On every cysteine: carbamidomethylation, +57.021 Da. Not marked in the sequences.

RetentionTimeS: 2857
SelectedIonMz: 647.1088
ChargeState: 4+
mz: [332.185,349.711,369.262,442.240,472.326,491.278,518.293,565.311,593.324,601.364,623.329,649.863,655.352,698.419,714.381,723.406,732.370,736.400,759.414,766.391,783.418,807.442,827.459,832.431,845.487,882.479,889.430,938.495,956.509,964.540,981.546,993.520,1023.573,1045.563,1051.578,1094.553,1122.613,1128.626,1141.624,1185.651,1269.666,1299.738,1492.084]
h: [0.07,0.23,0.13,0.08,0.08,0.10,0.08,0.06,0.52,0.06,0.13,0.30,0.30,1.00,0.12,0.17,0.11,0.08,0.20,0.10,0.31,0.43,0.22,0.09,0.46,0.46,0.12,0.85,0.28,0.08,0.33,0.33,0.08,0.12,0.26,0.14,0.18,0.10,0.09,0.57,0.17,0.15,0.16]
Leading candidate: ELANGRLAMLAFLGFVVQHNVTGK (90%)
Modified residues: none
Molecular formula: C117H189N33O31S
Calculated mass: 2584.3948 Da
Order not fixed by the main ion series: E1-M9, L10-A11, N20-K24
Peaks accounted for:
938.495 → b9-H2O
1185.651 → y11
593.324 → y11^2
882.479 → y8
807.442 → b8-H2O
981.546 → y9
783.418 → y7
655.352 → y6
649.863 → y12^2
956.509 → b9
1051.578 → b10-H2O
1122.613 → b11-H2O
1269.666 → b12-H2O
723.406 → y13^2
623.329 → b6-H2O
714.381 → y13-H2O^2
1128.626 → y10
491.278 → y9^2
766.391 → y7-NH3
518.293 → y5
736.400 → b7-H2O
964.540 → y9-NH3

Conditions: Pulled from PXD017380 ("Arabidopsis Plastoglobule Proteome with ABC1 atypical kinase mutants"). Species sampled: Arabidopsis thaliana. The sample: strain: Col-0; time: 2.5 weeks growth; medium: soil, 16 hour photoperiod. Peptides were generated by digestion with trypsin. Data were collected on Q Exactive.